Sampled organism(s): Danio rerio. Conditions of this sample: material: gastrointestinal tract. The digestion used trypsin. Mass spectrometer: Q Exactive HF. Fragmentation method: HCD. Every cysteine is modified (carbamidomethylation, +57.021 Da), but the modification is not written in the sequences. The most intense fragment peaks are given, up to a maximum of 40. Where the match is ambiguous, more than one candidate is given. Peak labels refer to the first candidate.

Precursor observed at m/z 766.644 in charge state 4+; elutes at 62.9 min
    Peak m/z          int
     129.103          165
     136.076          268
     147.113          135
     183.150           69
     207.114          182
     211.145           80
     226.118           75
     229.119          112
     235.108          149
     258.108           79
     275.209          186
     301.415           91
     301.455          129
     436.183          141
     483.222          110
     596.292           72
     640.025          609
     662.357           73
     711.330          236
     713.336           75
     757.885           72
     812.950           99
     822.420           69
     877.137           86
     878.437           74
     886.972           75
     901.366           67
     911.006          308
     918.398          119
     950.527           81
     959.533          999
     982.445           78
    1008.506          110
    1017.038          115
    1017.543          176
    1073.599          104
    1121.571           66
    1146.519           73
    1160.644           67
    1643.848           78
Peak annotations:
| m/z | ion |
|---|---|
| 147.113 | y1 +K |
| 275.209 | y2 +K |
| 1160.644 | y10 |
| 662.357 | y11^2+ +Y |
| 812.950 | y14^2+ +TSI |
| 911.006 | y16^2+ +PV |
| 959.533 | y17^2+ +P |
| 640.025 | y17^3+ |
| 1017.038 | y18^2+ +D |
| 235.108 | b2 +AY |
| 436.183 | b4 +NS |
| 918.398 | b8 |
| 1146.519 | b10 +LD |
| 129.103 | y1-H2O |
| 950.527 | y17-H2O^2+ |
| 901.366 | b8-NH3 |
| 207.114 | a2 |
| 226.118 | PQ internal |
| 229.119 | LD internal |
| 258.108 | QE internal |
| 483.222 | PQEQ internal |
| 711.330 | PQEQLD internal |
| 136.076 | Imm-Y |
| 1017.543 | y18^2+ isotope |
Matches:
- AYNSPQEQLDPPVTSIYSKDEVVLDKK | 0.90
Share of listed intensity explained: 78%
Bonds covered: 11 of 26
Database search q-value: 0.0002
Species: Danio rerio
Neutral mass: 3062.547 Da
Residues whose order the peaks leave open: A1-Y2, N3-S4, P5-Q8, P12-V13, T14-I16, S18-D25